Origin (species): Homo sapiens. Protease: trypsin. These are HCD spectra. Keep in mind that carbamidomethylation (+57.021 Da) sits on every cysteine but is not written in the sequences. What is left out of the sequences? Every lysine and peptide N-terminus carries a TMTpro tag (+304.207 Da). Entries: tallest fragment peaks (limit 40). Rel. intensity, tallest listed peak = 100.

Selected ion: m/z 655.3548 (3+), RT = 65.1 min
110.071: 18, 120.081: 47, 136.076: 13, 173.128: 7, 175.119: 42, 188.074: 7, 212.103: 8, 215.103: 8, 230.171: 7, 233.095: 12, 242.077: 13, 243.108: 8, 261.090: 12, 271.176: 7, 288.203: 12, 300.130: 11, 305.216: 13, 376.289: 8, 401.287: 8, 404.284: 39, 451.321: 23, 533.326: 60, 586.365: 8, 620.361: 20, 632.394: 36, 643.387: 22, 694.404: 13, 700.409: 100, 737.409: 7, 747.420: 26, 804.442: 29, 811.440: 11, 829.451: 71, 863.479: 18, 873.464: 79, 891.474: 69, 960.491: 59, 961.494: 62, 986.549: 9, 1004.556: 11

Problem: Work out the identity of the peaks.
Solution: 175.119: y1 | 288.203: y2 | 401.287: y3 | 586.365: y5 | 643.387: y6 | 700.409: y7 | 829.451: y8 | 960.491: y9 | 404.284: b1 | 533.326: b2 | 632.394: b3 | 747.420: b4 | 804.442: b5 | 891.474: b6 | 1004.556: b7 | 271.176: y2-NH3 | 811.440: y8-H2O | 873.464: b6-H2O | 986.549: b7-H2O | 376.289: a1 | 863.479: a6 | 215.103: internal-VD | 233.095: internal-ME-CO | 243.108: internal-GGQ | 261.090: internal-ME | 300.130: internal-GGGQ | 305.216: whole tag | 961.494: y9 13C

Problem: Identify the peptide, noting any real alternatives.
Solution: VEVDGSIMEGGGQILR
Match confidence: near certain, 99%
Close rivals: n/a

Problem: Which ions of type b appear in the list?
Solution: b1, b2, b3, b4, b5, b6 and b7.